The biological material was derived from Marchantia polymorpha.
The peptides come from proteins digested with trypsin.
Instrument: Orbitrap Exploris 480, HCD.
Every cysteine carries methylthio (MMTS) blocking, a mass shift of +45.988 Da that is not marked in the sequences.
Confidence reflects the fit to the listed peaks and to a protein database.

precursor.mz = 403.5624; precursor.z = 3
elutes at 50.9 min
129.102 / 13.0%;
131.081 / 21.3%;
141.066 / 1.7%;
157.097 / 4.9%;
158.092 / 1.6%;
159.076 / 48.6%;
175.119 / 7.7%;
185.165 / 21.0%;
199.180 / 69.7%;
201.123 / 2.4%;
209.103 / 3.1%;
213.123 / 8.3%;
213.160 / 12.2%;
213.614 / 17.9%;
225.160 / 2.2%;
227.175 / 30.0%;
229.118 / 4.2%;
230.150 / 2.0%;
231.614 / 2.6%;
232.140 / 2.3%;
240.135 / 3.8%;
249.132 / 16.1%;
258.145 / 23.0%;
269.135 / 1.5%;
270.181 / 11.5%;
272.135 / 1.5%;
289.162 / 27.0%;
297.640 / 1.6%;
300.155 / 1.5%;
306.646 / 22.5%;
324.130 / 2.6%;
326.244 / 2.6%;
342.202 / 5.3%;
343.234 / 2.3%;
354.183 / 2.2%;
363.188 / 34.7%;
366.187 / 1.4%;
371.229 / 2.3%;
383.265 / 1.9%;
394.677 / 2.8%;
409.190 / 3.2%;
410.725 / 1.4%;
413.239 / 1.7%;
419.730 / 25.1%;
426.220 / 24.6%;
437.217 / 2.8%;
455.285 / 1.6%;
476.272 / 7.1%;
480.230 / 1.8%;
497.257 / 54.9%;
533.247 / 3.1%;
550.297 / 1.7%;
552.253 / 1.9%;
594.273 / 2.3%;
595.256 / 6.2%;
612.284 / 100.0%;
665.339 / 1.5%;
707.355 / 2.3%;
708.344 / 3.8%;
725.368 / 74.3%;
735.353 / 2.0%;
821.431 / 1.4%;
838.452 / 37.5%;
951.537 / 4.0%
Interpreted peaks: y1 +R at 175.119, y2 +G at 232.140, y3 +G at 289.162, y4 +H at 426.220, y4++ at 213.614, y5 +A at 497.257, y5++ at 249.132, y6 +D at 612.284, y6++ at 306.646, y7 +I at 725.368, y7++ at 363.188, y8 +L at 838.452, y8++ at 419.730, y9 +I at 951.537, y9++ at 476.272, b2 +TG at 159.076, b3 +V at 258.145, b4 +I at 371.229, y1-NH3 at 158.092, y3-NH3 at 272.135, y4-NH3 at 409.190, y5-NH3 at 480.230, y6-H2O at 594.273, y6-NH3 at 595.256, y6-H2O++ at 297.640, y7-H2O at 707.355, y7-NH3 at 708.344, y7-H2O++ at 354.183, y8-NH3 at 821.431, y8-H2O++ at 410.725, b2-H2O at 141.066, b3-H2O at 240.135, a2 at 131.081, a3 at 230.150, a4 at 343.234, GV-CO internal at 129.102, GV internal at 157.097, VI-CO internal at 185.165, IL-CO internal at 199.180, ID-CO internal at 201.123, AH internal at 209.103, VI internal at 213.160, IL internal at 227.175, ID internal at 229.118, GVI internal at 270.181, IDA internal at 300.155, DAH internal at 324.130, VIL internal at 326.244, LID internal at 342.202, GVIL internal at 383.265, LIDA internal at 413.239, IDAH internal at 437.217, ILID internal at 455.285
Top hit: TGVILIDAHGGR (99%)
PTMs: none | Elemental formula: C52H89N17O16 | Monoisotopic mass: 1207.6673 Da | Intensity explained: 96% | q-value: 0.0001 | Precursor neutral mass: 1207.665 Da | Order not shown by the fragments: T1-G2